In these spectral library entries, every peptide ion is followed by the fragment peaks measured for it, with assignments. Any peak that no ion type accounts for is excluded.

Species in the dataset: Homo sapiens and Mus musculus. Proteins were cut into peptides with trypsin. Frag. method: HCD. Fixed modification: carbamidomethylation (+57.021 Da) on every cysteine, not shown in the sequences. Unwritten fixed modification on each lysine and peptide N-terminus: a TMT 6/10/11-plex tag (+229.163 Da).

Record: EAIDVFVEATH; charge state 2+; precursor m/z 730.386
110.071(345) imm H
120.080(259) imm F
156.076(1000) y1
229.118(91) int ID
230.169(360) intact tag
239.113(179) y2-18
257.123(338) y2
328.162(154) y3
331.217(144) a1
359.213(79) b1
430.248(175) b2
543.332(116) b3
658.359(821) b4
757.428(771) b5
904.495(725) b6
1003.561(228) b7
1132.600(305) b8
1203.648(89) b9
Confidence in the match: very high